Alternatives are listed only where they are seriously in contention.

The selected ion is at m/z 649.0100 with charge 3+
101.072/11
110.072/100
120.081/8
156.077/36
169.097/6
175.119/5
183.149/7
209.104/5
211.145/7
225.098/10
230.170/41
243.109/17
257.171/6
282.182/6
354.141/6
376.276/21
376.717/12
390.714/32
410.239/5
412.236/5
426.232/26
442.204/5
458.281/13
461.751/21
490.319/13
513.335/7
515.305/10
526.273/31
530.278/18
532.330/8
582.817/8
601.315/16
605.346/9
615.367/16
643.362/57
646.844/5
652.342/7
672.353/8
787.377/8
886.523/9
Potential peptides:
1. (tmt)-AGGDAADGSQPALDNK(tmt): 99%
Modified residues: a TMT 6/10/11-plex tag on the N-terminus and a TMT 6/10/11-plex tag on K16
Formula: C75[13C]8H135N21[15N]2O30
Error: +6.5 ppm
Matched intensity: 24%
Protein: CLIP-associating protein 2 (Clasp2, Q8BRT1)
Organism: Mus musculus
Precursor neutral mass: 1944.008 Da
Order not fixed by the main ion series: A1-D4, G8-Q10, P11-L13
Peak labels: tag ion (230.170) | y1 (376.276) | b4 (530.278) | b5 (601.315) | y2 (490.319) | immonium Q (101.072) | y3 (605.346) | y6 (886.523) | b6 (672.353) | b7 (787.377)

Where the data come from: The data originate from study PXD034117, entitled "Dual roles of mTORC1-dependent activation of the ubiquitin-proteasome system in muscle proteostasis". Material from Mus musculus was analysed. Conditions of this sample: material: skeletal muscle. Protease: trypsin. The experiment used Q Exactive HF as its mass spectrometer.